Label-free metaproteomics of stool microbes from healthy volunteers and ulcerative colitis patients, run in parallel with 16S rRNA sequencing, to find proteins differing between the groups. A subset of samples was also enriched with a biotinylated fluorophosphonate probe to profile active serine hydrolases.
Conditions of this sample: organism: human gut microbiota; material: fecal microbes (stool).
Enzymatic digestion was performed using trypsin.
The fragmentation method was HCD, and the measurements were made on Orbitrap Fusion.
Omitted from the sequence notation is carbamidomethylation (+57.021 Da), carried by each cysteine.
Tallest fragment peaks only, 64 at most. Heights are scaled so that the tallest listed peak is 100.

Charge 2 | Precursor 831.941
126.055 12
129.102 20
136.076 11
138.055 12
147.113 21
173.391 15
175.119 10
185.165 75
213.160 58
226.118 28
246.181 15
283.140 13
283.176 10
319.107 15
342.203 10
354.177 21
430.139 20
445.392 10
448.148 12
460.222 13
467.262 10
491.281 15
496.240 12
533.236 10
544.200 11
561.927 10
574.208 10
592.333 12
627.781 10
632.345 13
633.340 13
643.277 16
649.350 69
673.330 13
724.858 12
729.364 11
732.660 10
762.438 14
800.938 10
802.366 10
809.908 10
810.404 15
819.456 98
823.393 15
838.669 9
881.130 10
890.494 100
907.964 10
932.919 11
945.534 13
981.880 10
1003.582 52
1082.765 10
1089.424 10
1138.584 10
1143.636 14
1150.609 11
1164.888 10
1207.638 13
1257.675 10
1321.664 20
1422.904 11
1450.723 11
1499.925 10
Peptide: LVENGM(ox)IAGLGTGSTVK
P(correct): 0.99
Mods: oxidation on M6
Chemical formula: C70H123N19O25S
Monoisotopic mass: 1661.8658 Da
Explained intensity: 58%
Measured neutral mass: 1661.867 Da
Fragment annotation: {"y1-18": 129.10, "y1": 147.11, "a2": 185.17, "b2": 213.16, "y2": 246.18, "NGM(ox) internal": 319.11, "b3": 342.20, "ENGM(ox) internal": 448.15, "y5": 491.28, "b5-17": 496.24, "y6": 592.33, "b6-17": 643.28, "y7": 649.35, "y8": 762.44, "y9": 819.46, "y10": 890.49, "y11": 1003.58, "y13-64": 1143.64, "y12": 1150.61, "y13": 1207.64, "y14-64": 1257.68, "y14": 1321.66, "y15": 1450.72}